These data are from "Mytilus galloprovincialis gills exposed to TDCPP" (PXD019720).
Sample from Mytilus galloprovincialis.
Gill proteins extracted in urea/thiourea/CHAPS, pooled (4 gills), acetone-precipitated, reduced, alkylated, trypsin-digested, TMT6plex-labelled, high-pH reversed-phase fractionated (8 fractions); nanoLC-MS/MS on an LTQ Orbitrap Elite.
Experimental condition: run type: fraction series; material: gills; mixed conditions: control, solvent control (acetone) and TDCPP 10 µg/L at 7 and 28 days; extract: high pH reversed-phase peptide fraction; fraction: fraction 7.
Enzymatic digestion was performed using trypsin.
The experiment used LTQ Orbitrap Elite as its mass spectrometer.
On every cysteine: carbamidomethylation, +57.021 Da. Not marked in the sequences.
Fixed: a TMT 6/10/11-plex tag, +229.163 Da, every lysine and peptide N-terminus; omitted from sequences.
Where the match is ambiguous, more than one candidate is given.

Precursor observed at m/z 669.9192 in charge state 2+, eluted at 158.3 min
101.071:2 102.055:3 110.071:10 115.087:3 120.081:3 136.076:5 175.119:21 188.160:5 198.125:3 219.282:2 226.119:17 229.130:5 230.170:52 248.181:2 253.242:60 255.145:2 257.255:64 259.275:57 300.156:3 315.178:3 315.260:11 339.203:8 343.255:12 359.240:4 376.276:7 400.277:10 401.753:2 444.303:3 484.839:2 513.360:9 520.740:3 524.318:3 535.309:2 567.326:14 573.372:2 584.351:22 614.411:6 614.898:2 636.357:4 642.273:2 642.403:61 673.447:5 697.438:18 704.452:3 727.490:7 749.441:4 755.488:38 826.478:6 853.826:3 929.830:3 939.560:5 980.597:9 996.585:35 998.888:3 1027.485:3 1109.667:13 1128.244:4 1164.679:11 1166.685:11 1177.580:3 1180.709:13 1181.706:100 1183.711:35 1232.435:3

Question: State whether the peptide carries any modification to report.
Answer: No reportable modification.

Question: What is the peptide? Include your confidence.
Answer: LGLEIPQLAR - confident, 99%

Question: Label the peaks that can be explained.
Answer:
175.119  y1+
359.240  y3+
584.351  y5+
697.438  y6+
826.478  y7+
939.560  y8+
996.585  y9+
343.255  b1+
400.277  b2+
513.360  b3+
642.403  b4+
755.488  b5+
980.597  b7+
229.130  y2-NH3+
567.326  y5-NH3+
315.260  a1+
614.411  a4+
727.490  a5+
300.156  int GLE
339.203  int IPQ
101.071  immonium Q
102.055  immonium E
230.170  intact tag

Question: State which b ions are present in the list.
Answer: b1, b2, b3, b4, b5 and b7.

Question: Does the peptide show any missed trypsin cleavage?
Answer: Zero missed sites.

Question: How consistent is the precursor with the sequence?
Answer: A theoretical m/z of 669.9190 puts the error at +0.4 ppm.

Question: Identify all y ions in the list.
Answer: y1, y3, y5, y6, y7, y8 and y9.